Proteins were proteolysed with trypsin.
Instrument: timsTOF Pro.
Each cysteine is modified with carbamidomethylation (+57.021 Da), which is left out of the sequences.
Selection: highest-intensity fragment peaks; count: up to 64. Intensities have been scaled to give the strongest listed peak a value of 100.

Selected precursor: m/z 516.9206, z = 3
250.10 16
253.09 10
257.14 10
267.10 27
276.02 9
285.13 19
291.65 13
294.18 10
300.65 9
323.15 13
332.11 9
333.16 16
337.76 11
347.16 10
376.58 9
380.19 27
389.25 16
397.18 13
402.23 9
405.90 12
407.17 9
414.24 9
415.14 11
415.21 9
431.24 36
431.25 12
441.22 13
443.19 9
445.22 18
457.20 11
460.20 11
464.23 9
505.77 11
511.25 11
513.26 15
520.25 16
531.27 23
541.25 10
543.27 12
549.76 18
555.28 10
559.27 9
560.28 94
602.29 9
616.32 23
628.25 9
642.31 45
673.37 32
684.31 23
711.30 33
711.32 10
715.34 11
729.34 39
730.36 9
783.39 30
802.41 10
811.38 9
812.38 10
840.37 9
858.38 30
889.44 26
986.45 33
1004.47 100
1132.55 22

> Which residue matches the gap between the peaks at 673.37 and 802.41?
Between the peaks lies a gap of 129.04, matching glutamate (E), for which the residue mass is 129.04.

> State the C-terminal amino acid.
K, that is, lysine.

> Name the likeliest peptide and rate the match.
ESTVKDSELEHFK - 99%

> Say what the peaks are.
internal HF-CO (257.14) | internal HF (285.13) | y2 (294.18) | internal DSE (332.11) | internal LEH (380.19) | y3 (431.24) | y7^2+ (445.22) | internal KDSE (460.20) | y4 (560.28) | y10^2+ (616.32) | b6-H2O (642.31) | y5 (673.37) | b7-H2O (729.34) | y6 (802.41) | b8-H2O (858.38) | y7 (889.44) | y8-H2O (986.45) | y8 (1004.47) | y9 (1132.55)

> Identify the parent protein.
Uncharacterized LOC116034718 (LOC116034719, A0A8D0DDR7, Sander lucioperca), residues 169 to 181.

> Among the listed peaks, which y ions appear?
y2, y3, y4, y5, y6, y7, y8, y9 and y10.

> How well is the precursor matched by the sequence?
Calculation gives m/z 516.9229, hence an error of -4.4 ppm.

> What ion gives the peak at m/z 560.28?
For m/z 560.28, the assignment is y4: the last 4 residues (EHFK), charge 1+.